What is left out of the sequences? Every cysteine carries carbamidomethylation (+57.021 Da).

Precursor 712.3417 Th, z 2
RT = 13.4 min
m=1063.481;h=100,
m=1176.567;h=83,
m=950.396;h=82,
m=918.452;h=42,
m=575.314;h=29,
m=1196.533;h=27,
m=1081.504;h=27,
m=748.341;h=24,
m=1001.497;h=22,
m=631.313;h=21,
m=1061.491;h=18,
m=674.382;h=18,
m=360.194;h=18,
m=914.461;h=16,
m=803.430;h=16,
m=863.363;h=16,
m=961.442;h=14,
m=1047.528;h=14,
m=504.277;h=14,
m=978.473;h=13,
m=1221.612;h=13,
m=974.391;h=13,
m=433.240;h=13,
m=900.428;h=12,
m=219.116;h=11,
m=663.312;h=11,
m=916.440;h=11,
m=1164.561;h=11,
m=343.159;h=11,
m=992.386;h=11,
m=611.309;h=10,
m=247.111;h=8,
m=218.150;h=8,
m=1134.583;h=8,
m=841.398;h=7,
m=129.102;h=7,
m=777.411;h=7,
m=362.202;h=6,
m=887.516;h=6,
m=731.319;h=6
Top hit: INDYDEVAAANTK
Reliability: very high, 99%
Mods: none
Molecular formula: C60H94N16O24
Calculated mass: 1422.6627 Da
Precursor mass error: +4.3 ppm
Intensity explained: 26%
Bond coverage: 9 of 12
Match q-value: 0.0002
Source protein: Glutamate synthase (PPAR00522_LOCUS19646, A0A7S0VFS1)
Protein positions: 55-67
Residues the ladder does not order: I1-N2, N11-K13
Labelled peaks: y3 (362.202); y4 (433.240); y5 (504.277); y6 (575.314); y7 (674.382); y8 (803.430); y9 (918.452); y10 (1081.504); y11 (1196.533); b3 (343.159); y1-H2O (129.102)

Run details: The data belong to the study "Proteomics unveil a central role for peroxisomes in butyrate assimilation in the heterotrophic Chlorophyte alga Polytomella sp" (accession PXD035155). This one is from Polytomella sp. SAG 198.80. Sample details: strain: SAG 198.80; material: cells; medium: HAP medium with acetate (1 gC/L); time: exponential growth phase. Digested with trypsin. Instrument of acquisition: Q Exactive HF.